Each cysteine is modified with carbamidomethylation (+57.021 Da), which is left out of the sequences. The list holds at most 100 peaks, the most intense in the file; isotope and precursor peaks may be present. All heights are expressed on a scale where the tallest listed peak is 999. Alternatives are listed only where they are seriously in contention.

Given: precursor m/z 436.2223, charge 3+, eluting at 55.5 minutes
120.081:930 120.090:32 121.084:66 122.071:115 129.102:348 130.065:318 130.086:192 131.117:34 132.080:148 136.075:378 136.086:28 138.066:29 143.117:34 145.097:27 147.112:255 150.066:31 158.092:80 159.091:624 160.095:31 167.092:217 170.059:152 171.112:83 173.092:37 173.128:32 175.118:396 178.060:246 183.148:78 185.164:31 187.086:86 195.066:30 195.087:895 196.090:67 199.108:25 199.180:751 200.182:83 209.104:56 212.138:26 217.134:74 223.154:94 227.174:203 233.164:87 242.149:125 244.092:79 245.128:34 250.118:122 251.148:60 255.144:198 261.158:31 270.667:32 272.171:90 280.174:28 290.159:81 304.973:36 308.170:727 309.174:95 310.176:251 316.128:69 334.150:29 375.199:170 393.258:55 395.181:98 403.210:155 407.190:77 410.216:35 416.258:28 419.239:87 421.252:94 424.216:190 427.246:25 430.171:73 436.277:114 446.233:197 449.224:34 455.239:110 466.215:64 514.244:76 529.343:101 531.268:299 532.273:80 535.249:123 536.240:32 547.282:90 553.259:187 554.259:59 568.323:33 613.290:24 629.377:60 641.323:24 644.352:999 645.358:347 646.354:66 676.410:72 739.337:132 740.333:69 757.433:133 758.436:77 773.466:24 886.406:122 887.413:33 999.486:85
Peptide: IGHIFWENYK (confident, 99%)
Formula: C64H87N15O15; Monoisotopic mass: 1305.6506 Da; Error: -4.2 ppm; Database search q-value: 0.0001; Observed mass: 1305.645 Da; Order taken from the database: I1-G2
Fragment annotation:
ion	m/z
imm(F)	120.081
imm(F) isotope	121.084
y(1)-H2O	129.102
y(1)-NH3	130.086
imm(Y)	136.075
a(2)	143.117
y(1)	147.112
imm(W)	159.091
imm(W) isotope	160.095
b(2)	171.112
a(3)	280.174
b(3)-H2O	290.159
b(3)	308.170
b(3) isotope	309.174
y(2)	310.176
a(4)	393.258
y(3)-NH3	407.190
b(4)	421.252
y(3)	424.216
int. WEN	430.171
int. GHIF	455.239
y(4)-H2O	535.249
y(4)	553.259
y(4) isotope	554.259
b(5)	568.323
y(5)	739.337
y(5) isotope	740.333
y(6)	886.406
y(6) isotope	887.413
y(7)	999.486

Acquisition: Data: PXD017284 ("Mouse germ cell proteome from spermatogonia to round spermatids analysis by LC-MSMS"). The sample under study is from Mus musculus. Sample details: material: male germ cells; fraction: fraction 5. For digestion, trypsin was used. Instrument: Q Exactive HF, HCD.